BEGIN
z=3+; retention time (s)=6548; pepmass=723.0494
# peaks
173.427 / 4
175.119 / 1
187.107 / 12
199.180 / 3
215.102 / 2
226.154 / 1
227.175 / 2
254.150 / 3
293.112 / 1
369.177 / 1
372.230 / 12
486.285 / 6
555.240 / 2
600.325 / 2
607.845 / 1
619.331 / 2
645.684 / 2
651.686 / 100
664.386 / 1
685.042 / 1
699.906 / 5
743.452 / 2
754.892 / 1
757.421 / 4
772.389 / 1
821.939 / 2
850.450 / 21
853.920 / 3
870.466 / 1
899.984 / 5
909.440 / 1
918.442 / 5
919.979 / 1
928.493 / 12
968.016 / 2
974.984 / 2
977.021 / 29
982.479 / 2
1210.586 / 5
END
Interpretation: DVPGVGEDALKDLDERGIIR (confidence 99%)
Formula: C92H155N27O33
Matched intensity: 88%
Backbone bonds with an ion: 12 of 19
Neutral mass: 2166.126 Da
Assigned peaks: y1 = 175.12; a2 = 187.11; internal II-CO = 199.18; b2 = 215.10; internal II = 227.18; internal VPG = 254.15; b4 = 369.18; y6^2+ = 372.23; y8^2+ = 486.29; internal PGVGED = 555.24; y10^2+ = 607.85; y17^3+ = 619.33; y18^3+ = 651.69; y11^2+ = 664.39; y12^2+ = 699.91; y6 = 743.45; y13^2+ = 757.42; y14^2+ = 821.94; y15^2+ = 850.45; y16^2+ = 899.98; y17-NH3^2+ = 919.98; y17^2+ = 928.49; y18-H2O^2+ = 968.02; y18^2+ = 977.02

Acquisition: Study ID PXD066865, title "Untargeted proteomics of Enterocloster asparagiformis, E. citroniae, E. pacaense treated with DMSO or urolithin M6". Sample details: material: cell lysate; treatment: vehicle (DMSO); time: 4 h. Enzymatic digestion was performed using trypsin. Instrument for these spectra: Orbitrap Fusion.